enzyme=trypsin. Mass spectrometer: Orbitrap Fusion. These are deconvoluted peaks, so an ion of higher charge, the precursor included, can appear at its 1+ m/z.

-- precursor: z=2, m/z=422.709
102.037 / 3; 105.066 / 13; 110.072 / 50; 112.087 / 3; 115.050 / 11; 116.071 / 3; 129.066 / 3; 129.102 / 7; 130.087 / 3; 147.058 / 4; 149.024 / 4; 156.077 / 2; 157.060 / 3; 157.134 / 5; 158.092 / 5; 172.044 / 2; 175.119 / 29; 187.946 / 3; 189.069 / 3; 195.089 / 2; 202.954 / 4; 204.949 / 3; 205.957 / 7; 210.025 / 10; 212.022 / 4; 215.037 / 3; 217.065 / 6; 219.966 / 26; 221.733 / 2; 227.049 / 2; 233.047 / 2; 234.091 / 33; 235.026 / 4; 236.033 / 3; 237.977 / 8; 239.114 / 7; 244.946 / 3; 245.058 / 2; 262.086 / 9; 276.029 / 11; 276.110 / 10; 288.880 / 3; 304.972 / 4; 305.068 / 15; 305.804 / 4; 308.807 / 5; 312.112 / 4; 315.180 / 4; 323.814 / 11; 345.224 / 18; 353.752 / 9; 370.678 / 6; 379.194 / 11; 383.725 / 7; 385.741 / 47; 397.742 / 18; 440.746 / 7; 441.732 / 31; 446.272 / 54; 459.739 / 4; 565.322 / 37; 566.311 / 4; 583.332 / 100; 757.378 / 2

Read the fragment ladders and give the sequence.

The precursor at m/z 422.709 with charge 2+ has a neutral mass of 843.403 Da.

y ions read from the C-terminal end; the starting point is water plus a proton (19.018):
y1 175.119: +156.101 = R
y3 345.224: +170.105 = a gap that fits A + V, or G + L/I (order open)
y4 446.272: +101.048 = T
y5 583.332: +137.060 = H
y? 757.378: +174.046 = maybe S + S
Delta mass, final y ion to intact peptide (MH+): 87.03 = S

Result: S{174.046}HT{170.105}R, incomplete where a mass is shown.

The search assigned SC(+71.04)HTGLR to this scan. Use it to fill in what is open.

C(+71.04) accounts for the 174.046 gap (calc. 174.046).
GL accounts for the 170.105 gap (calc. 170.106).
Total: 843.402 Da calculated, 843.403 Da from the precursor.

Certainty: strong, 90%
Labelled peaks: 110.072 [imm(H)] | 112.087 [imm(R-NH3)] | 158.092 [y1-NH3] | 175.119 [y1] | 234.091 [a2] | 239.114 [int(HT)] | 262.086 [b2] | 312.112 [int(C(+71.04)H)] | 345.224 [y3] | 370.678 [y6-NH3++] | 379.194 [y6++] | 446.272 [y4] | 565.322 [y5-H2O] | 583.332 [y5] | 757.378 [y6]